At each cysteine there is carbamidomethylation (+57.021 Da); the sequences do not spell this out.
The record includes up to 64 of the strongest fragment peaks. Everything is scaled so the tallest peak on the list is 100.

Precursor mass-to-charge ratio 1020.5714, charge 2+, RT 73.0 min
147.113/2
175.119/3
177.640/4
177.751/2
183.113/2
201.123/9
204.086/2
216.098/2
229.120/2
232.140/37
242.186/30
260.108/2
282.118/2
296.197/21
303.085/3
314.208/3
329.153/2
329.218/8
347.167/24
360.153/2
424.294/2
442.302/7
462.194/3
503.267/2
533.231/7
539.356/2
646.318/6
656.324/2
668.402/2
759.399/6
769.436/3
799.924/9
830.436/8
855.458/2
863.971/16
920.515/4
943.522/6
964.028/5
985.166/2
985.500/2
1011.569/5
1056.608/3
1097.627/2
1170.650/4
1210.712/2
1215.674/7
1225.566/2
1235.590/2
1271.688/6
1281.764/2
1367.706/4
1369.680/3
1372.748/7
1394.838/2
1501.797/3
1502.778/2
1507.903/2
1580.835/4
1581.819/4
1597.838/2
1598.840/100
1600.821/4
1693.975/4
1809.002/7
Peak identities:
y1: 175.12
y2: 232.14
y3: 347.17
y4: 462.19
y5: 533.23
y6: 646.32
y7: 759.40
y8: 830.44
y9: 943.52
y10: 1056.61
y11: 1170.65
y12: 1271.69
y13: 1372.75
y14: 1501.80
y15: 1598.84
y15++: 799.92
y16++: 863.97
y17++: 920.52
y18++: 964.03
b2: 201.12
b3: 314.21
b4: 442.30
b5: 539.36
b6: 668.40
b7: 769.44
b10: 1097.63
b11: 1210.71
b13: 1394.84
b14: 1507.90
b16: 1693.98
b17: 1809.00
y15-H2O: 1580.84
y15-NH3: 1581.82
y16-NH3++: 855.46
b2-H2O: 183.11
b3-H2O: 296.20
b4-H2O: 424.29
parent-H2O++: 1011.57
internal TN: 216.10
internal LK: 242.19
internal SLK: 329.22
internal PETTNL: 656.32
Peptide: ISLKPETTNLLALLADN(deam)GR
Match confidence: firm
Alternatives: none found
Mods: deamidation on N17
Molecular formula: C89H154N24O30
Explained intensity: 87%
Backbone bonds with an ion: 18 of 18
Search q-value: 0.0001
Measured neutral mass: 2039.128 Da
Residues the ladder does not order: none

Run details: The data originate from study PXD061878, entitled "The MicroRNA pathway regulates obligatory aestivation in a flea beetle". The sample comes from Psylliodes chrysocephalus. Conditions of this sample: material: whole body, adult females (pool of 4). The protease here was trypsin. Note that the data were acquired on Q Exactive with HCD fragmentation.